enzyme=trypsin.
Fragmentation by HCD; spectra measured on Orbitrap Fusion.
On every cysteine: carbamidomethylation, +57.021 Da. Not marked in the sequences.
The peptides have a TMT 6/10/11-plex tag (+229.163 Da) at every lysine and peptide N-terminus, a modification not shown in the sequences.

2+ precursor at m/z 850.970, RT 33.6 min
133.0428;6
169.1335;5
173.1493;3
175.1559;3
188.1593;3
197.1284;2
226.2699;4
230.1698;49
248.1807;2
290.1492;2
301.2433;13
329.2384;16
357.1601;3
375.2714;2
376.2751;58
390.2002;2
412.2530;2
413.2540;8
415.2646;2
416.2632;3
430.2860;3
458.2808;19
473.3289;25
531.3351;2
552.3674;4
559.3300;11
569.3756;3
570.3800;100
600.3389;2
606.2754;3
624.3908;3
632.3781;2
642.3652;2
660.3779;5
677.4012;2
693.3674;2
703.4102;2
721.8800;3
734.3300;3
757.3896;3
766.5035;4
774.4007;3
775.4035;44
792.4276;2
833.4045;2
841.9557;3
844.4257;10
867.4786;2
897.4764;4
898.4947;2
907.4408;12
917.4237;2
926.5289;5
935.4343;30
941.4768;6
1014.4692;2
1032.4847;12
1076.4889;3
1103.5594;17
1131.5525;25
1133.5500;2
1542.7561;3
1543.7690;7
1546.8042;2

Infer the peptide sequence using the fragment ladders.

Precursor (2+) at m/z 850.970: neutral mass 1699.925 Da.

The y ions, taken from the C-terminus, build up from water plus a proton (19.018):
y1 376.2751: +357.2573 = K(+229.16)
y2 473.3289: +97.0538 = P
y3 570.3800: +97.0511 = P
y5 766.5035: +196.1235 = a gap consistent with P + V
y6 926.5289: +160.0254 = C(+57.02)
From the last y ion up to MH+: 774.40 = an open gap

Stepping through the b ions from the N-terminus, beginning from a proton (1.007):
b1 329.2384: +328.2311 = V with the terminal +229.16
b2 458.2808: +129.0424 = E
b3 559.3300: +101.0492 = T
b4 660.3779: +101.0479 = T
b5 775.4035: +115.0256 = D
b6 935.4343: +160.0308 = C(+57.02)
b7 1032.4847: +97.0504 = P
b8 1131.5525: +99.0678 = V
Last b ion to whole peptide (MH+, less water): 551.37 = an open gap

The peptide in the match is VETTDCPVPPK, at 1699.922 Da by calculation.

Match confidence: near certain
Peak identities: 133.0428 imm(C(cam)); 169.1335 internal PV-CO; 197.1284 internal PV; 230.1698 intact tag; 301.2433 a1; 329.2384 b1; 357.1601 internal CPV; 376.2751 y1; 430.2860 a2; 458.2808 b2; 473.3289 y2; 531.3351 a3; 552.3674 y3-H2O; 559.3300 b3; 570.3800 y3; 632.3781 a4; 642.3652 b4-H2O; 660.3779 b4; 757.3896 b5-H2O; 766.5035 y5; 775.4035 b5; 841.9557 precursor-H2O²⁺; 907.4408 a6; 917.4237 b6-H2O; 926.5289 y6; 935.4343 b6; 1014.4692 b7-H2O; 1032.4847 b7; 1103.5594 a8; 1131.5525 b8